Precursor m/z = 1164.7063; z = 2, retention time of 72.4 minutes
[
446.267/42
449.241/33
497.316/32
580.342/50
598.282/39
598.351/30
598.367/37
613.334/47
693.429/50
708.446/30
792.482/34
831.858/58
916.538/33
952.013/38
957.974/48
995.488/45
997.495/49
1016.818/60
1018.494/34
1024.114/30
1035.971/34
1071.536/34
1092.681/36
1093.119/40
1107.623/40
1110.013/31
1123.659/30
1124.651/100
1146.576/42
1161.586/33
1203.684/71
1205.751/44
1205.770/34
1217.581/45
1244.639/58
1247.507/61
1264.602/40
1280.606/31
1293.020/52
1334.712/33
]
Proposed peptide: (+57.02)-LLGGVTIAQGGVLPNIQAVLLPK
Est. probability: 0.40
Lower-ranked matches: something else - 0.60
Precursor neutral mass: 2327.398 Da
Annotation: y10 = 1092.681, y11 = 1205.770, y18²⁺ = 916.538, b5 = 497.316, b6 = 598.351, b12 = 1123.659, b6-H2O = 580.342, b7-H2O = 693.429

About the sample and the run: Taxon: Homo sapiens. Recorded for this sample: strain: FreeStyle 293-F; material: cells; treatment: biotinylated GCGR antagonist; dose: 1 µM; time: 10 min. The peptides result from digestion with trypsin.